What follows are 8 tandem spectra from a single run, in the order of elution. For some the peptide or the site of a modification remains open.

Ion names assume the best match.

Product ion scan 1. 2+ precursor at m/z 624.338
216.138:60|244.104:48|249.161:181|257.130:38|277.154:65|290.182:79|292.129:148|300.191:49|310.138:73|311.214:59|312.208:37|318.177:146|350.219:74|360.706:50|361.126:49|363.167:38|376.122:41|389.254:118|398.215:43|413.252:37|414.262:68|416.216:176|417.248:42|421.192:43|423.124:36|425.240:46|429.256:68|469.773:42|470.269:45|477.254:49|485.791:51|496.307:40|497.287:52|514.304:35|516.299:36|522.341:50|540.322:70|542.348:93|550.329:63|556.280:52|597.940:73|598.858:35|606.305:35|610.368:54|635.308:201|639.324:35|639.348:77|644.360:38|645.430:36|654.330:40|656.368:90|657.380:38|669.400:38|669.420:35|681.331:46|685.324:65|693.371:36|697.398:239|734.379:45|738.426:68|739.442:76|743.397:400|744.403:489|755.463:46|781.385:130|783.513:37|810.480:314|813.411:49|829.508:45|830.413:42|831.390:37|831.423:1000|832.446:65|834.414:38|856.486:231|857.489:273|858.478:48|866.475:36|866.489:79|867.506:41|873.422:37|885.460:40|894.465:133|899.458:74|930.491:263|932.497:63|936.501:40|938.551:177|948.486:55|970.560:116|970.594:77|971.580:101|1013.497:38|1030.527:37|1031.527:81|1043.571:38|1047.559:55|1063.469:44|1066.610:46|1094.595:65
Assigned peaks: 310.138 (y2 +QY) | 948.486 (y7) | 1047.559 (y8 +V) | 300.191 (b3 +SLV) | 550.329 (b5 +LH) | 697.398 (b6 +F) | 810.480 (b7 +L) | 938.551 (b8 +Q) | 469.773 (b8²⁺) | 1066.610 (b9 +Q) | 292.129 (y2-H2O) | 681.331 (y5-NH3) | 1030.527 (y8-NH3) | 669.400 (a6)
Leading candidate: SLVLHFLQQY
Chance of being right: 0.85
Calculated mass: 1246.6710 Da | Intensity explained: 15% | Bond coverage: 7 of 9

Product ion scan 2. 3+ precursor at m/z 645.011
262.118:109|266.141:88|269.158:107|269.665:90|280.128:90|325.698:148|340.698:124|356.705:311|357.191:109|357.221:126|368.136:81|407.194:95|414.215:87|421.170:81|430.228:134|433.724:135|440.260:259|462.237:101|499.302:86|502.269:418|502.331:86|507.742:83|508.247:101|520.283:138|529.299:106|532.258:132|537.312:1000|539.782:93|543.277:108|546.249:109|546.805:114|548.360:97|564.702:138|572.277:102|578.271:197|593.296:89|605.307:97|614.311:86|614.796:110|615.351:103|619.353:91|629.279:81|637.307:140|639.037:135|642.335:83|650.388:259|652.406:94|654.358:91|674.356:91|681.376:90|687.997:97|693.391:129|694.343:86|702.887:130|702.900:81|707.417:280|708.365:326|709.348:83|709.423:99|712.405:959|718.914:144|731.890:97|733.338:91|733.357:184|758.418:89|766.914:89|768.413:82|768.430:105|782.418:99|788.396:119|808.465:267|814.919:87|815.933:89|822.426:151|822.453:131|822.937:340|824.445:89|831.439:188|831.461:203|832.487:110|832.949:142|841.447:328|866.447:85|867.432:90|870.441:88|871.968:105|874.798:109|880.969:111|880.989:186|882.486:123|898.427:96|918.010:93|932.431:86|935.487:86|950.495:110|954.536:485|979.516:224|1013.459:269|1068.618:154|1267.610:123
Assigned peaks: 502.269 (y5) | 615.351 (y6 +L) | 712.405 (y7 +P) | 356.705 (y7²⁺) | 841.447 (y8 +E) | 954.536 (y9 +I) | 702.900 (y13²⁺) | 831.461 (y15²⁺ +QE) | 880.989 (y16²⁺ +V) | 642.335 (b6) | 866.447 (b8 +SH) | 433.724 (b8²⁺) | 979.516 (b9 +L) | 546.805 (b10²⁺ +I) | 414.215 (y4-NH3) | 758.418 (y14-H2O²⁺) | 822.453 (y15-H2O²⁺) | 822.937 (y15-NH3²⁺) | 871.968 (y16-H2O²⁺)
Leading candidate: TAVQEISHLIEPLANAAR
Chance of being right: 0.99
Calculated mass: 1932.0429 Da | Intensity explained: 30% | Bond coverage: 10 of 17

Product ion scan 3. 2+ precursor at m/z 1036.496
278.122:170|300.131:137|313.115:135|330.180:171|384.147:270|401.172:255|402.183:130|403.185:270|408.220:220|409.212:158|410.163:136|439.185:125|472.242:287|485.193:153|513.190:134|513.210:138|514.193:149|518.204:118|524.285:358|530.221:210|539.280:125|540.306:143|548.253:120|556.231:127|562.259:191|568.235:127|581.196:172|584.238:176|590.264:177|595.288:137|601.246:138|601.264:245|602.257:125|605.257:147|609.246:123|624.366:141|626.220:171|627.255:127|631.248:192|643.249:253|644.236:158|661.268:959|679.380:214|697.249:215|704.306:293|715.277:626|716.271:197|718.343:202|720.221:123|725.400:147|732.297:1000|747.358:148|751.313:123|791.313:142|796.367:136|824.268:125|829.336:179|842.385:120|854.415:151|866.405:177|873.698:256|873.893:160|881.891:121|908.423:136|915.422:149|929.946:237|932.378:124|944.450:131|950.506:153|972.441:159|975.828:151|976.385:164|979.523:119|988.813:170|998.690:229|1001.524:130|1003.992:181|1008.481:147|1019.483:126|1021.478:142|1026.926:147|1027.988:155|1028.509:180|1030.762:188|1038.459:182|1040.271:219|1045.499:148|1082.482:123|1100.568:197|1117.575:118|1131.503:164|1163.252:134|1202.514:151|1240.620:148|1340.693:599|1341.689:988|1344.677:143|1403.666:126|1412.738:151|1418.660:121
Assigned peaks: 524.285 (y4) | 1340.693 (y11) | 401.172 (b5) | 530.221 (b6 +E) | 661.268 (b7 +M) | 732.297 (b8 +A) | 829.336 (b9 +P) | 313.115 (b4-NH3) | 384.147 (b5-NH3) | 513.190 (b6-NH3) | 643.249 (b7-H2O) | 644.236 (b7-NH3) | 715.277 (b8-NH3) | 704.306 (a8) | 1027.988 (precursor-NH3²⁺) | 718.343 (PQIDYT internal)
Leading candidate: GGTNAEMAPQIDYTVMVFK
Chance of being right: 0.40

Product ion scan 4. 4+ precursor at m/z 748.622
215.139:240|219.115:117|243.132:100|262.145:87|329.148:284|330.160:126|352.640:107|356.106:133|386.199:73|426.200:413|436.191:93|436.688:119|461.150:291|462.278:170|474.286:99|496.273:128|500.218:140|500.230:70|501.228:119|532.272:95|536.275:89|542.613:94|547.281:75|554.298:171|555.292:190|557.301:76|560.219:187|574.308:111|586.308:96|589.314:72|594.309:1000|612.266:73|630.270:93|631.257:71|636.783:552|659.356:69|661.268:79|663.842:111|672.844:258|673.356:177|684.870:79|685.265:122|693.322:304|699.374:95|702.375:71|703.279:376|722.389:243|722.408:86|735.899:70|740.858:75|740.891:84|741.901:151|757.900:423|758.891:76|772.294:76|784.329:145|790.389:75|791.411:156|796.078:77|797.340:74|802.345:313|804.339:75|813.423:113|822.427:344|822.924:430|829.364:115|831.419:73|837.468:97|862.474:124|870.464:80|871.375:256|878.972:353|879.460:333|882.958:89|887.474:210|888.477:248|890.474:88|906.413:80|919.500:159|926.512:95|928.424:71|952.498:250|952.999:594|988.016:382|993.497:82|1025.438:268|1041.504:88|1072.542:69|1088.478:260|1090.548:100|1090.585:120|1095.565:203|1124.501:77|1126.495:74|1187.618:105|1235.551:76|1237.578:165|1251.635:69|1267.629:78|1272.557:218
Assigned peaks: 329.148 (y2 +YF) | 426.200 (y3 +P) | 554.298 (y4 +K) | 887.474 (y7 +PHV) | 672.844 (y11²⁺) | 722.389 (y12²⁺ +V) | 757.900 (y13²⁺ +A) | 822.427 (y14²⁺ +E) | 878.972 (y15²⁺ +L) | 586.308 (y15³⁺) | 952.498 (y16²⁺ +F) | 988.016 (y17²⁺ +A) | 1095.565 (y19²⁺ +SQ) | 243.132 (b2 +LE) | 330.160 (b3 +S) | 703.279 (b6 +EED) | 802.345 (b7 +V) | 1088.478 (b10 +SQA) | 1235.551 (b11 +F) | 870.464 (y7-NH3) | 663.842 (y11-H2O²⁺) | 813.423 (y14-H2O²⁺) | 685.265 (b6-H2O) | 784.329 (b7-H2O) | 871.375 (b8-H2O) | 215.139 (a2) | 386.199 (VSQA internal) | 461.150 (SEED internal) | 462.278 (KPHV internal) | 822.924 (y14²⁺ isotope)
Leading candidate: LESEEDVSQAFLEAVAEEKPHVKPYF
Chance of being right: 0.99
Calculated mass: 2990.4549 Da | Intensity explained: 42% | Bond coverage: 15 of 25

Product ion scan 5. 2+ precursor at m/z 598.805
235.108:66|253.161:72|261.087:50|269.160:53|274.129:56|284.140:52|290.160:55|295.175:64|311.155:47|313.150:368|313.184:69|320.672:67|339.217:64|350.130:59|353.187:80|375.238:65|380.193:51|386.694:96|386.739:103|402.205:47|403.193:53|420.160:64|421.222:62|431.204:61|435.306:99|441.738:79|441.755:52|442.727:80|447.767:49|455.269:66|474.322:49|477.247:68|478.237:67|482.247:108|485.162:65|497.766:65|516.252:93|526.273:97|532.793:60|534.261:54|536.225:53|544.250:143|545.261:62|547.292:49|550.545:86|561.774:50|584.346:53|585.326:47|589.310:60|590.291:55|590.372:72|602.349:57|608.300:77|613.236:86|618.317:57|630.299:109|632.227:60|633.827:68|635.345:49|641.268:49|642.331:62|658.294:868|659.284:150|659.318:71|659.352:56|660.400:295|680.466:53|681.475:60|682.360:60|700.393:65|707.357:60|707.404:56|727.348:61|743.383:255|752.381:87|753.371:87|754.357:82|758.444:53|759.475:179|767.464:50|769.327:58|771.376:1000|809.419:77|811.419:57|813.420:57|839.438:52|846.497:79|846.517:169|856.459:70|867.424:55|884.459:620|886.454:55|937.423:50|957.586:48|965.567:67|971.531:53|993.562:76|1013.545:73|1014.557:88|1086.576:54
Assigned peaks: 313.150 (y2 +FF) | 544.250 (b5) | 658.294 (b6 +N) | 771.376 (b7 +L) | 884.459 (b8 +L) | 641.268 (b6-NH3) | 753.371 (b7-H2O) | 754.357 (b7-NH3) | 867.424 (b8-NH3) | 516.252 (a5) | 630.299 (a6) | 743.383 (a7) | 856.459 (a8) | 590.291 (precursor-NH3²⁺)
Leading candidate: THAAYNLLFF
Chance of being right: 0.55

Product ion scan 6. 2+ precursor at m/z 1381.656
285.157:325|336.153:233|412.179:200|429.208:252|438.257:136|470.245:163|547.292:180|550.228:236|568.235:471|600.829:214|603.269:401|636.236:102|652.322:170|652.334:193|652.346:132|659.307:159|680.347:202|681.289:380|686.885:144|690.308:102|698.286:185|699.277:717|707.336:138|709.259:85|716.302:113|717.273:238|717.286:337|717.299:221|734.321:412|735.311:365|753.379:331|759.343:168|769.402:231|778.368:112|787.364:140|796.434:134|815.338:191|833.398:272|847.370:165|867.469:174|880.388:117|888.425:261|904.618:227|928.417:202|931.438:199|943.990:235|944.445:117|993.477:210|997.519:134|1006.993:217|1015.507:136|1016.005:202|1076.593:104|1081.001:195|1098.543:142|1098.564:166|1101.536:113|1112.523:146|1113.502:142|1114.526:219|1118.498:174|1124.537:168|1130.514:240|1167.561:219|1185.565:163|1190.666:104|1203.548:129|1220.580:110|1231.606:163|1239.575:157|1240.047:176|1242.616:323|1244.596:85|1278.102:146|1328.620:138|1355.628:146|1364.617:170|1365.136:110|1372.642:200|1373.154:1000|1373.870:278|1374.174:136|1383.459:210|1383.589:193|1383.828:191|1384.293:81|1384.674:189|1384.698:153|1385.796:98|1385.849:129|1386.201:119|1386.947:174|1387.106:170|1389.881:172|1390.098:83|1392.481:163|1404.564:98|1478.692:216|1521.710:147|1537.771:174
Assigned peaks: 652.346 (y5) | 753.379 (y6 +T) | 997.519 (y8 +ML) | 1098.564 (y9 +T) | 1242.616 (y11 +GS) | 1167.561 (y20²⁺) | 1239.575 (y22²⁺ +GS) | 285.157 (b3 +QGV) | 429.208 (b5 +GS) | 603.269 (b7 +SS) | 734.321 (b8 +M) | 944.445 (b10 +PL) | 1130.514 (b11 +W) | 412.179 (b5-NH3) | 716.302 (b8-H2O) | 717.286 (b8-NH3) | 1112.523 (b11-H2O) | 1113.502 (b11-NH3) | 1372.642 (precursor-H2O²⁺) | 1373.154 (precursor-NH3²⁺)
Leading candidate: QGVGSSSMPLWDFQGSTMLTSQYVR
Chance of being right: 0.80

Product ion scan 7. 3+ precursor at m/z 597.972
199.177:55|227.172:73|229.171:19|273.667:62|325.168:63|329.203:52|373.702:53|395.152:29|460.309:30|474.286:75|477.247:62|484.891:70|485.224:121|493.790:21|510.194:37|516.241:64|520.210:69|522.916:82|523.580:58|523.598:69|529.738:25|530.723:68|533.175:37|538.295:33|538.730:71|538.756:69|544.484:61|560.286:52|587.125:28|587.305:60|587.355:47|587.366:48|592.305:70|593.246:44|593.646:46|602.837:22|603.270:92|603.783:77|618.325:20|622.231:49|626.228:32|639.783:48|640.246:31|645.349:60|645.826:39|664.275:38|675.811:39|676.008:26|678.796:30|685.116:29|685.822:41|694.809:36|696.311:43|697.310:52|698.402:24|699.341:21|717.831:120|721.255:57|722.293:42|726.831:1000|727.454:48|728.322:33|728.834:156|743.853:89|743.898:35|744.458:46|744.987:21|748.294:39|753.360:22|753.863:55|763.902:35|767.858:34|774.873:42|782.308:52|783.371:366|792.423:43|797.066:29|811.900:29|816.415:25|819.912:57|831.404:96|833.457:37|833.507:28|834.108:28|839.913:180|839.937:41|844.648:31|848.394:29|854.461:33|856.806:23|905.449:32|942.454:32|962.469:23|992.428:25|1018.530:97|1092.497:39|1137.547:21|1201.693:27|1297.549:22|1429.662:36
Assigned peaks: 474.286 (y3 +WLR) | 587.366 (y4 +I) | 1018.530 (y8) | 593.246 (y9²⁺ +E(+37.95)) | 726.831 (y12²⁺ +PVA) | 484.891 (y12³⁺) | 783.371 (y13²⁺ +I) | 839.913 (y14²⁺ +L) | 227.172 (b2 +LL) | 962.469 (b9) | 698.402 (y5-H2O) | 717.831 (y12-H2O²⁺) | 774.873 (y13-NH3²⁺) | 831.404 (y14-NH3²⁺) | 199.177 (a2) | 592.305 (precursor-NH3³⁺) | 485.224 (y12³⁺ isotope)
Leading candidate: LLIPVAEGMNEIWLR, carrying a calcium ion in place of two protons (+37.947 Da) at an undetermined site
Chance of being right: 0.90

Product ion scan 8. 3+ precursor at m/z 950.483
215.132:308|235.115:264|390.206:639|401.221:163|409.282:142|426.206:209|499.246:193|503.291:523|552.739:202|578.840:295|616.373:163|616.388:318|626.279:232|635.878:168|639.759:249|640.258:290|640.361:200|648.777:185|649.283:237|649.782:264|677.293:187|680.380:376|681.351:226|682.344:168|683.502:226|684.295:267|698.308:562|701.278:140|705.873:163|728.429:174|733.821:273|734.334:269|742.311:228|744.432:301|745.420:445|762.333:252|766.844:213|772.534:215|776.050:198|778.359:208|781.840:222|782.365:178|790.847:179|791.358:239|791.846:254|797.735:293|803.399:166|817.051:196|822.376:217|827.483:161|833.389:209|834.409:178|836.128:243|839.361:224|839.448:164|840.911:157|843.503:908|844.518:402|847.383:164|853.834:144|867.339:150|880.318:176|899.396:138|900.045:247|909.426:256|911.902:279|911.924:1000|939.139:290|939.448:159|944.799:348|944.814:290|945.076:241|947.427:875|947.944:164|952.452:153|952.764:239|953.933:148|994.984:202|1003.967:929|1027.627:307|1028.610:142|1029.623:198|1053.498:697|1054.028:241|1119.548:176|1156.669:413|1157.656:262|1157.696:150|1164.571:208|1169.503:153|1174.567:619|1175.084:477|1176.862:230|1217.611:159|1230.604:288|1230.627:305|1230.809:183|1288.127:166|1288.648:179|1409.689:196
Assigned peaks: 390.206 (y3 +NTR) | 503.291 (y4 +I) | 616.373 (y5 +L) | 744.432 (y6 +Q) | 843.503 (y7 +V) | 1027.627 (y9 +AI) | 1156.669 (y10 +E) | 578.840 (y10²⁺) | 648.777 (b12²⁺) | 698.308 (b13²⁺ +V) | 733.821 (b14²⁺ +A) | 762.333 (b15²⁺ +G) | 790.847 (b16²⁺ +G) | 847.383 (b17²⁺ +I) | 911.924 (b18²⁺ +E) | 947.427 (b19²⁺ +A) | 1003.967 (b20²⁺ +I) | 1053.498 (b21²⁺ +V) | 1230.627 (b24²⁺ +QLI) | 1288.127 (y24-NH3²⁺) | 734.334 (b7-H2O) | 639.759 (b12-H2O²⁺) | 640.258 (b12-NH3²⁺) | 781.840 (b16-H2O²⁺) | 994.984 (b20-H2O²⁺) | 944.814 (precursor-NH3³⁺) | 649.283 (b12²⁺ isotope) | 649.782 (b12²⁺ 2nd isotope)
Leading candidate: VGTNNHENTAEEVAGGIEAIVQLINTR
Chance of being right: 0.99
Calculated mass: 2848.4315 Da | Intensity explained: 41% | Bond coverage: 13 of 26

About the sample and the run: organism=Homo sapiens. Sample conditions: material: esophagogastric junction tissue. The digest was prepared with trypsin. Which instrument? autoflex.